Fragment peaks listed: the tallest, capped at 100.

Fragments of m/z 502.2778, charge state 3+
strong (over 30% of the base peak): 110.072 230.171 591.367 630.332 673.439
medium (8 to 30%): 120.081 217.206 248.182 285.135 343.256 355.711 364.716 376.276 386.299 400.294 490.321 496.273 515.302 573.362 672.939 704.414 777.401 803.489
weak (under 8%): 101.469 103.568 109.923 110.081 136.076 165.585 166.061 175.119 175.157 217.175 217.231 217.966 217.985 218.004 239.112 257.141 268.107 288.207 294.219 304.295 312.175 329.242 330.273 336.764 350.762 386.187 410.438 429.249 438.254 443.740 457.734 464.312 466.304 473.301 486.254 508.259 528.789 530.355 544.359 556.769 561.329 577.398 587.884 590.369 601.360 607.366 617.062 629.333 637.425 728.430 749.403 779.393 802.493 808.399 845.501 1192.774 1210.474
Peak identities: y1 (376.28), y2 (490.32), y3 (591.37), y4 (728.43), y4²⁺ (364.72), y5²⁺ (438.25), b1 (343.26), b3 (515.30), b4 (630.33), b5 (777.40), b6²⁺ (457.73), b7²⁺ (508.26), y2-NH3 (473.30), y3-H2O (573.36), y4-H2O²⁺ (355.71), y5-H2O²⁺ (429.25), b8-NH3²⁺ (556.77), a5 (749.40), parent-H2O³⁺ (496.27), int. FH-CO (257.14), int. FH (285.14), int. FHT (386.19), imm. H (110.07), imm. F (120.08), intact tag (230.17)
Peptide: [TMT6plex]-LGN[Deamidated]DFHTNK[TMT6plex], high, 98%
Modifications: a TMT 6/10/11-plex tag on the N-terminus, deamidation on N3 and a TMT 6/10/11-plex tag on K9; Molecular formula: C61[13C]8H107N15[15N]2O20; Precursor mass error: +1.9 ppm; Explained intensity: 64%; Order taken from the database: G2-N3

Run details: Material from Rattus norvegicus was analysed. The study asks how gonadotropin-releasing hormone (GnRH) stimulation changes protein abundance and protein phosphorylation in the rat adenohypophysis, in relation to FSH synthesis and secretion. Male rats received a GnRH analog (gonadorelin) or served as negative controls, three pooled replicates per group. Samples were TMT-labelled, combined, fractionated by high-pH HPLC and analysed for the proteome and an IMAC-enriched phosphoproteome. Experimental condition: material: adenohypophysis; multiplexed conditions: negative control and GnRH (gonadorelin) treated. Protease used: trypsin. Which instrument and fragmentation? Q Exactive HF and HCD.